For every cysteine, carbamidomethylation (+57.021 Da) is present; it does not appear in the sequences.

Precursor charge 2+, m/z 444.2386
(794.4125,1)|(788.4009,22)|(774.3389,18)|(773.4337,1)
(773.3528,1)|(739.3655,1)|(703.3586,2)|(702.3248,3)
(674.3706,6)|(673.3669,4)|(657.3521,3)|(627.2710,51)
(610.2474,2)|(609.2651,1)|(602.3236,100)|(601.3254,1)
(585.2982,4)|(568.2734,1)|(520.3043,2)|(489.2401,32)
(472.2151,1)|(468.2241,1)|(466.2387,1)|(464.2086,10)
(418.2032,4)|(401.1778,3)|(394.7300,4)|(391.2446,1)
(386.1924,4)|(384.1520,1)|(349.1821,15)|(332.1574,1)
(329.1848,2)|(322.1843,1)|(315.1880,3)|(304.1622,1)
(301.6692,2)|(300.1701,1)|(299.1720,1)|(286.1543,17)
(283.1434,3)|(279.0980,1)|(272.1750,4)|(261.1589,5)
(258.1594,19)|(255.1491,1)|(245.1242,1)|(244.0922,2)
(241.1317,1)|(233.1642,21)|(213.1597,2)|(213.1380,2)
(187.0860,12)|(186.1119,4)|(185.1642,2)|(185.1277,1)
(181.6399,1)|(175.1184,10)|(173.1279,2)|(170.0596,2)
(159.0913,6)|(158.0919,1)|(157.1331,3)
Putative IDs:
1. VWLANER | 0.99
Modifications: none
Elemental formula: C40H62N12O11
Calculated monoisotopic mass: 886.4661 Da
Precursor error: -3.9 ppm
Intensity explained: 55%
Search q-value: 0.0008
Labelled peaks: y1 +R 175.1184, y2 +E 304.1622, y3 +N 418.2032, y4 +A 489.2401, y4^2 245.1242, y5 +L 602.3236, y5^2 301.6692, y6 +W 788.4009, b2 +VW 286.1543, y1-NH3 158.0919, y3-NH3 401.1778, y4-NH3 472.2151, y5-NH3 585.2982, y6-NH3^2 386.1924, a2 258.1594, internal LA-CO 157.1331, internal LA 185.1277, internal NE 244.0922, internal WL-CO 272.1750, internal LAN 299.1720, internal WL 300.1701, W immonium 159.0913

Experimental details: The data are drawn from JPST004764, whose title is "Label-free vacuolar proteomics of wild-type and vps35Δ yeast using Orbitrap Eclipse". Origin (species): Saccharomyces cerevisiae. Enzyme: trypsin. Instrument: Orbitrap Eclipse, HCD.